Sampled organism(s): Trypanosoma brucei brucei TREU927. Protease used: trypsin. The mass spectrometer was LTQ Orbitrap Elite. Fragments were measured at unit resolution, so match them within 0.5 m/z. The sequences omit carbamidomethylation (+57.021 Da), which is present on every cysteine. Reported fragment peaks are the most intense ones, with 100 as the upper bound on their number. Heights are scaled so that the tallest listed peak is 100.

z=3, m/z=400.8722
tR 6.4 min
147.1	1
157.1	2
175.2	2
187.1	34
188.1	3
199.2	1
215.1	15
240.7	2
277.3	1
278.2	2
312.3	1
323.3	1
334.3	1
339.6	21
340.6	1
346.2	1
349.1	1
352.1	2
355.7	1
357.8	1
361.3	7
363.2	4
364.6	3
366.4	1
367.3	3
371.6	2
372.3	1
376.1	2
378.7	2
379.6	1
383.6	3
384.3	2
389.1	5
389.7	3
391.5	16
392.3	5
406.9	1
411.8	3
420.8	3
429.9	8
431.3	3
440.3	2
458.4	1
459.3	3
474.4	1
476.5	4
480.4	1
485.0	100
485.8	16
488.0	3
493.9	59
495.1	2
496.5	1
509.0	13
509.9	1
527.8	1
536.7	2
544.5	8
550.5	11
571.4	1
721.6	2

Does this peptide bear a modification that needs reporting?
The answer is no.

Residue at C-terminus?
Lysine (K).

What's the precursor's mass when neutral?
Neutral mass = 3 × (m/z − 1.00728) = 1199.595 Da.

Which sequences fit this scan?
1) TLQHCSLVDK	almost certain, 99%

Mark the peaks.
493.9 (y_8^2), 187.1 (a_2), 215.1 (b_2), 550.5 (y_9^2), 429.9 (y_7^2), 367.3 (y_9^3), 411.8 (b_7-H2O^2)

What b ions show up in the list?
b2.

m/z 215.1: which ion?
Assignment for m/z 215.1: b_2, i.e. the first 2 residues (TL), charge 1+.

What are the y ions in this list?
y7, y8 and y9.